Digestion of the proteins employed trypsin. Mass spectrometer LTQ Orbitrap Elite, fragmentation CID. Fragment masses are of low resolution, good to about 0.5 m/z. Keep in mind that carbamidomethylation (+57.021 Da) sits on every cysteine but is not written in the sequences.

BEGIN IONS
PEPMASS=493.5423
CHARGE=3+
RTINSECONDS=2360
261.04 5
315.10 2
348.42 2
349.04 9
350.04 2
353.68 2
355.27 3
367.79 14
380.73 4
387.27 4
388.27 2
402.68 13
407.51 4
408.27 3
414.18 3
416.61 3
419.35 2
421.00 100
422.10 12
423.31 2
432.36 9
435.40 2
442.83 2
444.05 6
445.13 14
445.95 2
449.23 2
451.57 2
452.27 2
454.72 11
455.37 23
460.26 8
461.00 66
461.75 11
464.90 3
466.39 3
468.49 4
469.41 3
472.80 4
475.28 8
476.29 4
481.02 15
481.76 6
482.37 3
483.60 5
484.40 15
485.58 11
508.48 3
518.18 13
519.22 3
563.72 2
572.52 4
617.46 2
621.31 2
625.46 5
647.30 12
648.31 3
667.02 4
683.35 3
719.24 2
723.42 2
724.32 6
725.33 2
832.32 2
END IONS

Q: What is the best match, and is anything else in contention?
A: IGHDS[Phospho]ELENQEK
Certainty: 0.95

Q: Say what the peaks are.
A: 367.79: b7-H3PO4²⁺, 380.73: y6²⁺, 432.36: b8-H3PO4²⁺, 445.13: y7²⁺, 461.00: precursor-H3PO4³⁺, 481.02: b8²⁺, 518.18: y4, 519.22: y4+i, 621.31: b6-H3PO4, 647.30: y5, 648.31: y5+i, 683.35: y11²⁺, 719.24: b6, 832.32: b7

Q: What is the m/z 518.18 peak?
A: Peak m/z 518.18 -> y4: the last 4 residues (NQEK), charge 1+.

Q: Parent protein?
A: Cytoplasmic dynein 1 intermediate chain 1 (Dync1i1, O88485), residues 176 to 187.

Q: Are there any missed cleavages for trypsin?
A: There are none.